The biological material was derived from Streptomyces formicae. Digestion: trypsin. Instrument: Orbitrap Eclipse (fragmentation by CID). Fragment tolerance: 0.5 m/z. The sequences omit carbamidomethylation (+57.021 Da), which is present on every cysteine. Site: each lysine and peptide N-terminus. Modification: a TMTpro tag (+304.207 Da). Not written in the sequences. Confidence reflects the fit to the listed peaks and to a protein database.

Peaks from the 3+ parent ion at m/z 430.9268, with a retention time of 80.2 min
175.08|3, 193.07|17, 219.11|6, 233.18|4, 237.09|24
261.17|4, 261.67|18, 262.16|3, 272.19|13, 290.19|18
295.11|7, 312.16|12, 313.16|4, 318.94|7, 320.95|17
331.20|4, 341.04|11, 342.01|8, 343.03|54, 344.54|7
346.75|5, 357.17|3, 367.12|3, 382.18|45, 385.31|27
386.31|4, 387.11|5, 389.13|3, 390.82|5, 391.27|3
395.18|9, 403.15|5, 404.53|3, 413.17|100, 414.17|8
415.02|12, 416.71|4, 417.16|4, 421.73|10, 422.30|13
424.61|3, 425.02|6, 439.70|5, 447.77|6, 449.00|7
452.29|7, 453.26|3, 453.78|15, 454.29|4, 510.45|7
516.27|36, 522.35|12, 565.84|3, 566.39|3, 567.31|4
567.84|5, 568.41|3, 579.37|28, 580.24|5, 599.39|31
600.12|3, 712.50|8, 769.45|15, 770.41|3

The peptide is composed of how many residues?
It contains 8 residues.

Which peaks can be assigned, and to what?
y2: 272.19
y3: 385.31
y4: 522.35
y4++: 261.67
y5: 579.37
y5++: 290.19
y6++: 346.75
b1: 452.29
b2: 599.39
b3: 712.50
b4: 769.45
b5++: 453.78
y3 isotope: 386.31
b1 isotope: 453.26
y5 isotope: 580.24
b4 isotope: 770.41

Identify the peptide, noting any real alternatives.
{"FFLGHLPR": "firm, 99%"}

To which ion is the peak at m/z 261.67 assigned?
The peak at m/z 261.67 belongs to y4++, i.e. the last 4 residues (HLPR), charge 2+.

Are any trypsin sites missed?
It has none.